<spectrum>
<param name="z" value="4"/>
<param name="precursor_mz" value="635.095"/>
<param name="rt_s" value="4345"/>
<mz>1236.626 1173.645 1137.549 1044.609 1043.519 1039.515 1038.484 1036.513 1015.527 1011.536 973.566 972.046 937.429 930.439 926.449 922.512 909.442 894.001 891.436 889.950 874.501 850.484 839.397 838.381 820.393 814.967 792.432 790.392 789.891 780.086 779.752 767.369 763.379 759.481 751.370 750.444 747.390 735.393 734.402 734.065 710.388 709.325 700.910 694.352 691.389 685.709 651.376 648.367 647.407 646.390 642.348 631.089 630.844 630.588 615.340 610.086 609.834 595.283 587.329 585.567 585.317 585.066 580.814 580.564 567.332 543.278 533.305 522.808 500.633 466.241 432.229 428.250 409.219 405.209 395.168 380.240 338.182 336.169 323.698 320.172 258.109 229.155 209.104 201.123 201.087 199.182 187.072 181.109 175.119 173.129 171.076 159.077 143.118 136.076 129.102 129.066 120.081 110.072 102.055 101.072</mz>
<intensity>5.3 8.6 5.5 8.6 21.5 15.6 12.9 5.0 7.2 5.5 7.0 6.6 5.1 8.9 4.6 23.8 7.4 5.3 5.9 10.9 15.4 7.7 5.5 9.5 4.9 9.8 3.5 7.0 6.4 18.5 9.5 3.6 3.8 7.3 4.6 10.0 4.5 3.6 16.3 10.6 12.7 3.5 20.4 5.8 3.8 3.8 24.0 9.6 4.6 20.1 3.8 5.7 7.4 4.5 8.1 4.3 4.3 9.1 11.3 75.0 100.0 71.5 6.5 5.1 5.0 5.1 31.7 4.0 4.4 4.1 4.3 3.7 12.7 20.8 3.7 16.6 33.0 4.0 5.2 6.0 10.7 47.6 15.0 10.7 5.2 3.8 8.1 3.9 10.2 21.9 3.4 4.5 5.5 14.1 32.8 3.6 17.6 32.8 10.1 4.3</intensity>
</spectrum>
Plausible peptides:
* TVHAGEVGSAEVVKEAVDILKTER, probability 0.99
Modified residues: none
Molecular formula: C109H185N31O38
Explained intensity: 75%
Cleavages seen: 22 of 23
Order not fixed by the main ion series: T22-E23
Fragment ions: 175.12 y1; 405.21 y3; 533.31 y4; 646.39 y5; 323.70 y5 2+; 759.48 y6; 380.24 y6 2+; 874.50 y7; 973.57 y8; 1044.61 y9; 522.81 y9 2+; 1173.65 y10; 587.33 y10 2+; 651.38 y11 2+; 700.91 y12 2+; 750.44 y13 2+; 500.63 y13 3+; 814.97 y14 2+; 850.48 y15 2+; 894.00 y16 2+; 922.51 y17 2+; 615.34 y17 3+; 972.05 y18 2+; 648.37 y18 3+; 710.39 y20 3+; 734.07 y21 3+; 779.75 y22 3+; 585.07 y22 4+; 609.83 y23 4+; 201.12 b2; 338.18 b3; 409.22 b4; 466.24 b5; 595.28 b6; 694.35 b7; 751.37 b8; 909.44 b10; 1038.48 b11; 1137.55 b12; 1236.63 b13; 747.39 b15 2+; 889.95 b18 2+; 320.17 b3-H2O; 820.39 b9-H2O; 891.44 b10-H2O; 173.13 a2; 630.59 precursor-H2O 4+; 630.84 precursor-NH3 4+; 101.07 AG-CO internal; 129.07 AG internal; 159.08 SA internal; 181.11 HA-CO internal; 187.07 GE internal; 201.09 AE internal; 209.10 HA internal; 258.11 AGE internal; 395.17 HAGE internal; 428.25 VKEA internal; 102.06 Imm-E; 110.07 Imm-H; 585.32 y22 4+ 13C; 585.57 y22 4+ 13C2; 610.09 y23 4+ 13C; 734.40 y21 3+ 13C; 780.09 y22 3+ 13C

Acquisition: Sample species: Homo sapiens. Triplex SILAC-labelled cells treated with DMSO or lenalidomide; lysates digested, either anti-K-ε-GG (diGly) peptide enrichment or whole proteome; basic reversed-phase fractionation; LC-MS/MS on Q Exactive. Experimental condition: extract: whole proteome; method: triplex SILAC (light/medium/heavy), basic reversed-phase fractionation, Q Exactive; silac mix: light DMSO, medium lenalidomide 1 uM, heavy lenalidomide 10 uM; fraction: 08. Protein cleavage by trypsin. Acquired with HCD fragmentation.